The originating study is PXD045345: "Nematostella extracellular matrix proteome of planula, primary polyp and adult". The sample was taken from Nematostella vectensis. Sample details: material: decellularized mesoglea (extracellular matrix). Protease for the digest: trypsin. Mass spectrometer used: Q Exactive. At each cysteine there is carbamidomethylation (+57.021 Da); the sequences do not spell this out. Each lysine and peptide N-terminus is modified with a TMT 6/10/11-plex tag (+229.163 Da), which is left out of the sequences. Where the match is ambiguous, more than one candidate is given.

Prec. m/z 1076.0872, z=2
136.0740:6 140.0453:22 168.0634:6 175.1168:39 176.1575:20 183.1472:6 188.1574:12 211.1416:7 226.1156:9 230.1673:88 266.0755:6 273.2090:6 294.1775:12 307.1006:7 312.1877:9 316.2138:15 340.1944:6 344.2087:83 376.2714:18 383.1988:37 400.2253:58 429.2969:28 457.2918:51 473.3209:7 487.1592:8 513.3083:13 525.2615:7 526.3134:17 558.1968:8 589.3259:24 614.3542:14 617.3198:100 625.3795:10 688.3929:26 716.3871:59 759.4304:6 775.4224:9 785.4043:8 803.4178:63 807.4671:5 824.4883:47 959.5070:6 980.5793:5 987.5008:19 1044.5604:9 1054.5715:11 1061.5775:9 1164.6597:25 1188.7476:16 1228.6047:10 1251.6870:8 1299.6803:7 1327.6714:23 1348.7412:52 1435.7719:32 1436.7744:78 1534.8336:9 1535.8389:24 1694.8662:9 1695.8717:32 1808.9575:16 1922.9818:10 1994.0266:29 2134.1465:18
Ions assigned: b3 at 617.3198; whole tag at 230.1673; b1 at 344.2087; b5 at 803.4178; b4 at 716.3871; y4 at 400.2253; y14 at 1348.7412; b2 at 457.2918; y8 at 824.4883; y1 at 175.1168; y4-NH3 at 383.1988; y15 at 1435.7719; a2 at 429.2969; a4 at 688.3929; y12 at 1164.6597; a3 at 589.3259; b11 at 1327.6714; b7 at 987.5008; a1 at 316.2138; y6 at 614.3542; y5 at 513.3083; PIT-H2O internal at 294.1775; b10 at 1228.6047; PIT internal at 312.1877; y17 at 1694.8662; a5 at 775.4224; y16 at 1534.8336; PGA internal at 226.1156; y13 at 1251.6870; b5-H2O at 785.4043; PI internal at 211.1416; a11 at 1299.6803; PSPSGV internal at 525.2615; a7 at 959.5070; PI-CO internal at 183.1472; y8-NH3 at 807.4671; y10 at 980.5793
Leading candidate: NLCVSPSPSGVPITLPGAR
Est. probability: 0.99
Other candidates: n/a
Mods: only the fixed ones
Elemental formula: C91[13C]4H160N25[15N]O28S
Calculated monoisotopic mass: 2150.1721 Da
Precursor mass error: -5.7 ppm
Organism: Nematostella vectensis
Residues the ladder does not order: P8-S9, P12-I13, P16-A18